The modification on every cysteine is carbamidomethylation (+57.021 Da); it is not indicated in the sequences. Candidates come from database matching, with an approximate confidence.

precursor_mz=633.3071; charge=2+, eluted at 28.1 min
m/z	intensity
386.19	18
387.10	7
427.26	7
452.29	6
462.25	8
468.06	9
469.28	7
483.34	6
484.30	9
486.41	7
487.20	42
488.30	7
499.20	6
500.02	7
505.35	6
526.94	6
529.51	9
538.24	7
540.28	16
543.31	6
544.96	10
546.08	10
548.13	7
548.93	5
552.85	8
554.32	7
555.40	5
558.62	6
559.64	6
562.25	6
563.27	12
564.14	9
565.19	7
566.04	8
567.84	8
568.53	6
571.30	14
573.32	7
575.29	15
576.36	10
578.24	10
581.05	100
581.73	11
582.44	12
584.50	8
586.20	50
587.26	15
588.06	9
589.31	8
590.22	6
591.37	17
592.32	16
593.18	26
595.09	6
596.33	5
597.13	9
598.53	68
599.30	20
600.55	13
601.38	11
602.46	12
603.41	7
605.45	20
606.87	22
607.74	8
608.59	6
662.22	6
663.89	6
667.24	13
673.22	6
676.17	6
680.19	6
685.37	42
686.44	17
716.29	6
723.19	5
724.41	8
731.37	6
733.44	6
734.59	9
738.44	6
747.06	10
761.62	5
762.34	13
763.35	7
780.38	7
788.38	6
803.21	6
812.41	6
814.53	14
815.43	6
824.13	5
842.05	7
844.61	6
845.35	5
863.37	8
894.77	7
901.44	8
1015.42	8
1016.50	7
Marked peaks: 386.19 -> y4, 387.10 -> y4 isotope, 452.29 -> b4, 487.20 -> y5, 488.30 -> y5 isotope, 563.27 -> b5-H2O, 581.05 -> b5, 586.20 -> y6, 587.26 -> y6 isotope, 662.22 -> b6-H2O, 680.19 -> b6, 685.37 -> y7, 686.44 -> y7 isotope, 762.34 -> b7-NH3, 763.35 -> b7-NH3 isotope, 814.53 -> y8, 815.43 -> y8 isotope, 863.37 -> b8-NH3, 901.44 -> y9, 1015.42 -> y10
First choice: YSNSEVVTGSGR[Label:13C(6)15N(4)]
ID confidence: confident, 99%
Molecular formula: C45[13C]6H82N12[15N]4O21 | Calculated monoisotopic mass: 1264.5923 Da | Bond coverage: 7 of 11 | Protein's organism: Homo sapiens | Precursor neutral mass: 1264.600 Da | Order not fixed by the main ion series: Y1-S2, G9-R12

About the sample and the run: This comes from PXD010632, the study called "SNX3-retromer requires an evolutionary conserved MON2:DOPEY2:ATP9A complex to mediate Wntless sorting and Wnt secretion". The sample was obtained from Homo sapiens. Recorded for this sample: strain: RPE-1; material: cell lysate; extract: GFP nanotrap immunoprecipitation; silac channels: GFP (light), GFP-SNX3 (medium), GFP-SNX12 (heavy). Enzymatic digestion was performed using trypsin. Data were collected with CID fragmentation on LTQ Orbitrap Velos. Fragment tolerance: 0.5 m/z.